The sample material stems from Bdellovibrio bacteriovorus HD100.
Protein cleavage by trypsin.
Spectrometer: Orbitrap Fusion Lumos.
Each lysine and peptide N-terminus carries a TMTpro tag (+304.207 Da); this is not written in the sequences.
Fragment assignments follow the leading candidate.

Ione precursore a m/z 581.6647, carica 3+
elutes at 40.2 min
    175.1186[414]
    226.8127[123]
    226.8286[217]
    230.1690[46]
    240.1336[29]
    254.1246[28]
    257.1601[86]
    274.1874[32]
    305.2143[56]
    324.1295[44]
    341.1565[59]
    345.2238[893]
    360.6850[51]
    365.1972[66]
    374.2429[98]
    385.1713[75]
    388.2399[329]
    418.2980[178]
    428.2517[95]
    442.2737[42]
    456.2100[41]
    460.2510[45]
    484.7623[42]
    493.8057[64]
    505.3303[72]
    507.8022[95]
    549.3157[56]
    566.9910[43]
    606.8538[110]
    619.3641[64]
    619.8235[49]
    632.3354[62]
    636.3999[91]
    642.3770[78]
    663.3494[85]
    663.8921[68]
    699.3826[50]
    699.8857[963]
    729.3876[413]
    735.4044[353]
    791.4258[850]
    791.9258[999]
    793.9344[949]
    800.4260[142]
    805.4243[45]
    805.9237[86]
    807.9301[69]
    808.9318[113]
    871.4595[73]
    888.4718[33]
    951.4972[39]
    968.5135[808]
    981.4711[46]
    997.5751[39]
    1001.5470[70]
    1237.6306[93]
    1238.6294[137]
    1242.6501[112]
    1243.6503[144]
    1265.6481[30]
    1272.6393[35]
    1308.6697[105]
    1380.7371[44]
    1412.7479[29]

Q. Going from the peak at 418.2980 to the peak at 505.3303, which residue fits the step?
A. The two peaks differ by 87.0323; this matches serine (S), residue mass 87.0320.

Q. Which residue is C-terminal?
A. Residue: arginine (R).

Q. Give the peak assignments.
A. 175.1186 (y1+ +R), 274.1874 (y2+ +V), 345.2238 (y3+ +A), 460.2510 (y4+ +D), 632.3354 (y6+ +TA), 729.3876 (y7+ +P), 365.1972 (y7++), 800.4260 (y8+ +A), 871.4595 (y9+ +A), 968.5135 (y10+ +P), 484.7623 (y10++), 663.3494 (y13++ +SNR), 418.2980 (b1+ +I), 505.3303 (b2+ +S), 388.2399 (b4++ +NR), 507.8022 (b7++ +PAA), 606.8538 (b9++ +PT), 642.3770 (b10++ +A), 699.8857 (b11++ +D), 735.4044 (b12++ +A), 257.1601 (y2-NH3+), 1308.6697 (y13-NH3+), 428.2517 (b5-NH3++), 997.5751 (b7-NH3+), 240.1336 (int. PAA), 385.1713 (int. PTAD), 456.2100 (int. PTADA), 305.2143 (tag ion)

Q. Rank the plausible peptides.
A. ISNRPAAPTADAVR (99%)

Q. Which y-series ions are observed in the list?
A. y1, y2, y3, y4, y6, y7, y8, y9, y10 and y13.

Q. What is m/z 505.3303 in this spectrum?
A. The peak at m/z 505.3303 is the ion b2+, which here means the first 2 residues (IS), charge 1+.